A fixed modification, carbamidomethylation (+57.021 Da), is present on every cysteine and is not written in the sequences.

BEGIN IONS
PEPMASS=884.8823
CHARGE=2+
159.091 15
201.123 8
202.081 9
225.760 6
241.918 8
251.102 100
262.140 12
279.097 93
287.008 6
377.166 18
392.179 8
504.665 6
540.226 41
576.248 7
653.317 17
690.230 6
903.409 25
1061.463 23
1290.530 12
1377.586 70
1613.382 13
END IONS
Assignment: DYISDNSASYIYDDK (prob. 99%)
PTMs: none; Theoretical neutral mass: 1767.7475 Da; Mass error: +1.4 ppm; Bonds covered: 9 of 14; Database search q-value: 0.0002; Neutral mass: 1767.750 Da; Order not fixed by the main ion series: D1-Y2, D5-N6, S7-A8, S9-Y10, D14-K15
Fragment ions: {"a2": 251.102, "b2": 279.097, "y12": 1377.586, "y4": 540.226, "y7": 903.409, "y9": 1061.463, "y3": 377.166, "y5": 653.317, "y11": 1290.530, "y2": 262.140, "int(NS)": 202.081, "int(IS)": 201.123, "b3": 392.179}

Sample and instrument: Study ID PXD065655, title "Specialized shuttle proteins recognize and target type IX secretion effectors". Organism of origin: Flavobacterium johnsoniae. Recorded for this sample: strain: CJ1827 (streptomycin-resistant derivative of ATCC 17061); material: cell lysate; medium: Casitone Yeast Extract (CYE); extract: anti-GFP co-immunoprecipitation after DSSO cross-linking. Protease for the digest: trypsin. Instrument of acquisition: Q Exactive Plus. Fragment m/z values are singly charged equivalents where a charge could be assigned, and as recorded otherwise.